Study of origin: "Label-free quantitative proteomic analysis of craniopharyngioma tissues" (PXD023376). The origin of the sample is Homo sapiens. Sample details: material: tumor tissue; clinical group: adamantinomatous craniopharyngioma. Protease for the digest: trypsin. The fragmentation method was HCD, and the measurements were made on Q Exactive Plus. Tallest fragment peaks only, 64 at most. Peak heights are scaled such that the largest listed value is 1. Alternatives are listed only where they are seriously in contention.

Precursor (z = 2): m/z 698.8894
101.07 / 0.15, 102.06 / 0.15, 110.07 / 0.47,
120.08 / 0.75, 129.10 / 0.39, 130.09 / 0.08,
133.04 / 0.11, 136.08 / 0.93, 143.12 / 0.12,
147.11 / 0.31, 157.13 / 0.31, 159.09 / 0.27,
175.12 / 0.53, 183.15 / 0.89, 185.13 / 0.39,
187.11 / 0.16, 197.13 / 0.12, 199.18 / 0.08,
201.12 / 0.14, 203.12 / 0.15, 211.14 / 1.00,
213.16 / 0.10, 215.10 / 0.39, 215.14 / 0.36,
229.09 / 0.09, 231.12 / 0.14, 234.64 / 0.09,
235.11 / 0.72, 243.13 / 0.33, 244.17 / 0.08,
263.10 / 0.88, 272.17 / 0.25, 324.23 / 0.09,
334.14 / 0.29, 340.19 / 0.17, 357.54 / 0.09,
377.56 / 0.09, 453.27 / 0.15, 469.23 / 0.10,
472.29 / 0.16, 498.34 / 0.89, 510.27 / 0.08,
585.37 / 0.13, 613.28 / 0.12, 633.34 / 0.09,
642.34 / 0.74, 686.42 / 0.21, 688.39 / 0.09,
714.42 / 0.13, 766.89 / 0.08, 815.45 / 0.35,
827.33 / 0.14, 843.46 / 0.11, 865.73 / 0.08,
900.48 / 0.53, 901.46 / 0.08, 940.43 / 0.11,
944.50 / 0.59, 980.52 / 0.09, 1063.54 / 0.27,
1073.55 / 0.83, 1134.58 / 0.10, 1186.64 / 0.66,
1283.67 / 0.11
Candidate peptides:
  LPLEEETLSLPR (prob. 0.99)
Explained intensity: 39%
Peak labels:
mz,ion
211.14,b2
183.15,a2
1073.55,y9
642.34,y11^2+
1186.64,y10
944.50,y8
175.12,y1
815.45,y7
272.17,y2
686.42,y6
340.19,PLE internal
472.29,y4
102.06,immonium E
453.27,b4
585.37,y5
1283.67,y11
469.23,PLEE internal
633.34,y11-18^2+
324.23,b3